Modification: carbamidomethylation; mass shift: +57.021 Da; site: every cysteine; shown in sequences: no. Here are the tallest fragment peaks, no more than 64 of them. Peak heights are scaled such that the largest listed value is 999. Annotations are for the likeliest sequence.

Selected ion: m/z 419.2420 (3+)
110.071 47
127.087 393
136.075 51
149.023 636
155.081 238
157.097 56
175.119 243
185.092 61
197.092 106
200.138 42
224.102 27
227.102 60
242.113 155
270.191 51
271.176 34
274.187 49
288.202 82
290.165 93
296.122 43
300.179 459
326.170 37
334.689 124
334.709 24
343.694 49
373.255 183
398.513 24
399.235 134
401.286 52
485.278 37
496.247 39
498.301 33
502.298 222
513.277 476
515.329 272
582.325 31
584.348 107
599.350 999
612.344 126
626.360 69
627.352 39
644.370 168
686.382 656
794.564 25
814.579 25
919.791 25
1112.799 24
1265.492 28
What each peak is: 175.12 -> y1 | 288.20 -> y2 | 401.29 -> y3 | 515.33 -> y4 | 644.37 -> y5 | 270.19 -> b2 | 399.24 -> b3 | 513.28 -> b4 | 612.34 -> b5 | 271.18 -> y2-NH3 | 498.30 -> y4-NH3 | 626.36 -> y5-H2O | 127.09 -> b2-NH3++ | 496.25 -> b4-NH3 | 485.28 -> a4 | 584.35 -> a5
Candidate peptides:
  RLENVENLLR - secure
Molecular formula: C53H94N18O17
Calculated monoisotopic mass: 1254.7044 Da
Precursor mass error: -0.2 ppm
Bonds covered: 8 of 9
Neutral mass: 1254.704 Da

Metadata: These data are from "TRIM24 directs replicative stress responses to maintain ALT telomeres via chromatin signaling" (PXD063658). Sample source (organism): Homo sapiens. Sample conditions: material: cells; extract: streptavidin pull-down of biotinylated proteins. enzyme=trypsin. Recorded with HCD fragmentation (instrument: Orbitrap Fusion Lumos).